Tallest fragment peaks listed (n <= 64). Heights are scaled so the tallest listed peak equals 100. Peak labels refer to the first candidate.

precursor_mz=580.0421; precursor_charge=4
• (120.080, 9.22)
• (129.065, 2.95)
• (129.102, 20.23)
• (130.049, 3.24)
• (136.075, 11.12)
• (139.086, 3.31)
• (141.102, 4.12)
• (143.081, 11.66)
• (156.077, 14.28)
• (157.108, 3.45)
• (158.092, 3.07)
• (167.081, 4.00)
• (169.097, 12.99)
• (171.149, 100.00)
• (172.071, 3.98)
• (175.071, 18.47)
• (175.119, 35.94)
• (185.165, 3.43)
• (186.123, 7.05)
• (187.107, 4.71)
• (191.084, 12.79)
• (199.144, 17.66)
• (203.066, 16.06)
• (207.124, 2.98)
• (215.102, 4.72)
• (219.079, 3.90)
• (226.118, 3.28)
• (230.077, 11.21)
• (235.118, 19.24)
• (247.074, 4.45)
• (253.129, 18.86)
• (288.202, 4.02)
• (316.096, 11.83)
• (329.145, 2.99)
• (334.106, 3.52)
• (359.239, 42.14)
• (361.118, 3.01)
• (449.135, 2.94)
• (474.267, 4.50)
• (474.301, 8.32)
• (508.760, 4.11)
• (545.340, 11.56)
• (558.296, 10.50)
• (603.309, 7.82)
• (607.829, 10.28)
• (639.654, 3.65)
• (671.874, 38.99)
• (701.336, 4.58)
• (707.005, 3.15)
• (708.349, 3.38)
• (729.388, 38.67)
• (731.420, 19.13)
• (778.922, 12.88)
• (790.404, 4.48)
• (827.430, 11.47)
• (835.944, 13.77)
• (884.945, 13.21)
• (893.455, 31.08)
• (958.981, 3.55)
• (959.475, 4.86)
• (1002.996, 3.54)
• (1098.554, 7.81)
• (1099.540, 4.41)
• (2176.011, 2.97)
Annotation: {"175.119": "y1 +R", "288.202": "y2 +L", "359.239": "y3 +A", "474.267": "y4 +D", "603.309": "y5 +E", "508.760": "y8²⁺ +QER", "558.296": "y9²⁺ +V", "607.829": "y10²⁺ +V", "671.874": "y11²⁺ +K", "729.388": "y12²⁺ +D", "778.922": "y13²⁺ +V", "835.944": "y14²⁺ +N", "893.455": "y15²⁺ +D", "958.981": "y16²⁺ +M", "639.654": "y16³⁺", "707.005": "y18³⁺ +DS", "199.144": "b2 +VV", "157.108": "y1-H2O", "158.092": "y1-NH3", "1098.554": "y9-NH3", "827.430": "y14-NH3²⁺", "884.945": "y15-NH3²⁺", "171.149": "a2", "175.071": "int. DS-CO", "187.107": "int. VD-CO", "191.084": "int. SM-CO", "203.066": "int. DS", "215.102": "int. VD", "219.079": "int. SM", "230.077": "int. DN", "247.074": "int. MD", "316.096": "int. DSM-H2O", "329.145": "int. DNV", "334.106": "int. DSM", "361.118": "int. MDN", "449.135": "int. DSMD", "959.475": "y16²⁺ isotope"}
Call: VVDSMDNVDKVVQEREDALR
How sure: 0.99
Formula: C95H161N29O36S
Calculated mass: 2316.1380 Da
Error: +0.6 ppm
Bonds covered: 15 of 19
Organism: Mus musculus
Measured neutral mass: 2316.139 Da
Stretches of unproven order: D3-S4, Q13-R15

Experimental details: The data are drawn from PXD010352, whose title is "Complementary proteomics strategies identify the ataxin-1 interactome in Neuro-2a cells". The sample was taken from Mus musculus. The study maps proximal and interacting proteins of polyglutamine-expanded ataxin-1[85Q] in mouse Neuro-2a neuroblastoma cells, using BioID proximity biotinylation and GFP-trap affinity purification, under control conditions and after arsenite stress. Background proteins came from untransfected cells (BioID) or GFP-only cells (GFP-trap), with biological triplicates. Experimental condition: strain: Neuro-2a; material: cell lysate pulldown; genotype: GFP-ataxin-1[85Q] expression; treatment: arsenite; dose: 300 uM; time: 1 h arsenite after 24 h transfection; extract: GFP-trap pulldown. The proteins underwent trypsin digestion. Measured on Q Exactive.